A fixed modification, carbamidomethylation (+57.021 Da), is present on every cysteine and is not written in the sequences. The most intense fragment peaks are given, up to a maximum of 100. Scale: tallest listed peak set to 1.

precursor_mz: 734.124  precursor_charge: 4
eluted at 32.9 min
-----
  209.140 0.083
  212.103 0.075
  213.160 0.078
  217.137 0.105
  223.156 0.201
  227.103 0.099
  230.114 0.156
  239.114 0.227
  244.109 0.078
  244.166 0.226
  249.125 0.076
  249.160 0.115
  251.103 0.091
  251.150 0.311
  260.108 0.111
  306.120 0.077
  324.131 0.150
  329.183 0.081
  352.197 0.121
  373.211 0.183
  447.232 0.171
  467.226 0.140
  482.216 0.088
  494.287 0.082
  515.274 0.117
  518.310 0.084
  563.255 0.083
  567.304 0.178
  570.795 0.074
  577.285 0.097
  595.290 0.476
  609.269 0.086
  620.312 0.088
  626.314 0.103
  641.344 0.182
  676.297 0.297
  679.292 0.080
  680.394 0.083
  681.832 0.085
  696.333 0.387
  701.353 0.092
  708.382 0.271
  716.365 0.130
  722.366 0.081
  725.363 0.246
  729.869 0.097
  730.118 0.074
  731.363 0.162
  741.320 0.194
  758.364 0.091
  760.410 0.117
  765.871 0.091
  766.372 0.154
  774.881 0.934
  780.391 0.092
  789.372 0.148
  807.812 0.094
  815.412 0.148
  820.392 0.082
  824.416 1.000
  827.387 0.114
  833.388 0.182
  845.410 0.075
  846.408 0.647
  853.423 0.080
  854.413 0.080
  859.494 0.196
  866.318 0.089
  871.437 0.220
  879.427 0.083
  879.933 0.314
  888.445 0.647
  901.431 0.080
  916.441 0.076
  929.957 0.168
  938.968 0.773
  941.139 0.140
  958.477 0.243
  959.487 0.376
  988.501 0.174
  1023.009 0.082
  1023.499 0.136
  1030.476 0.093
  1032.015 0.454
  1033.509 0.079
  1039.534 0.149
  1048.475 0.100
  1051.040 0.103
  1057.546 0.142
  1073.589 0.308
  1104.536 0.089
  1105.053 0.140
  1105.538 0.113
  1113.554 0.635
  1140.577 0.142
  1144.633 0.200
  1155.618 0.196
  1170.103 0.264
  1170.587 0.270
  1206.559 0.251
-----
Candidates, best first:
1. IGWTHLYSVTQVSVRPFEHTQYER | 99%
PTMs: none | Theoretical neutral mass: 2932.4620 Da | Cleavages seen: 15 of 23 | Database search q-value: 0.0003 | Source protein: Dolichyl-diphosphooligosaccharide--protein glycosyltransferase 48 kDa subunit (M514_00491, A0A085NRI7) | Location: 373-396 | Protein's organism: Trichuris suis | Observed mass: 2932.467 Da | Order not shown by the fragments: I1-H5, P16-E18, Y22-R24
Assigned peaks: 212.103 is TQ-H2O internal, 223.156 is HL-CO internal, 230.114 is TQ internal, 239.114 is TH internal, 244.109 is GW internal, 251.103 is YS internal, 251.150 is HL internal, 329.183 is VTQ internal, 352.197 is THL internal, 467.226 is y3, 482.216 is GWTH internal, 567.304 is a5, 570.795 is b10-H2O^2, 577.285 is b5-H2O, 595.290 is b5, 626.314 is y15^3, 681.832 is y10^2, 696.333 is y5, 708.382 is b6, 722.366 is y11-H2O^2, 729.869 is prec-NH3^4, 730.118 is prec-NH3^4 iso1, 731.363 is y11^2, 765.871 is y12-H2O^2, 766.372 is y12-NH3^2, 774.881 is y12^2, 780.391 is b20^3, 815.412 is y13-H2O^2, 824.416 is y13^2, 833.388 is y6, 853.423 is b7-H2O, 871.437 is b7, 879.427 is y14-H2O^2, 879.933 is y14-NH3^2, 888.445 is y14^2, 929.957 is y15-H2O^2, 938.968 is y15^2, 958.477 is b8, 988.501 is y16^2, 1023.009 is y17-H2O^2, 1023.499 is y17-NH3^2, 1032.015 is y17^2, 1039.534 is b9-H2O, 1051.040 is b18^2, 1057.546 is b9, 1104.536 is y18-H2O^2, 1105.053 is y18-NH3^2, 1113.554 is y18^2, 1140.577 is b10-H2O, 1170.103 is b20^2, 1206.559 is y9

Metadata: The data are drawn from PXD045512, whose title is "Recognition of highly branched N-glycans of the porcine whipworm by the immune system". Biological source: Trichuris suis. The protease used was trypsin. Instrument = Q Exactive.